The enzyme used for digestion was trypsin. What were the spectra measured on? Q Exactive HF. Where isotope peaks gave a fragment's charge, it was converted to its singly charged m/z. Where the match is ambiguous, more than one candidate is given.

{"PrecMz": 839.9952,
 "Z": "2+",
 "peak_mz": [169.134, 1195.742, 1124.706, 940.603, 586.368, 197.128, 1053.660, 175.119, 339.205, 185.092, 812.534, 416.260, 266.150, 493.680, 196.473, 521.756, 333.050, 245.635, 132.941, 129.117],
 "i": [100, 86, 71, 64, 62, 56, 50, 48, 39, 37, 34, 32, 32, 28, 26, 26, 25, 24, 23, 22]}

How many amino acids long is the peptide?
16 residues long.

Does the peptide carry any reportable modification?
No.

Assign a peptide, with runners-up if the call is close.
EASPVAALQLLGLLQR
Match confidence: confident, 99%

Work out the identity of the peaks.
169.134: int. PV-CO
175.119: y_1
185.092: int. SP
197.128: int. PV
416.260: y_3
586.368: y_5
812.534: y_7
940.603: y_8
1053.660: y_9
1124.706: y_10
1195.742: y_11

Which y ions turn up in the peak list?
y1, y3, y5, y7, y8, y9, y10 and y11.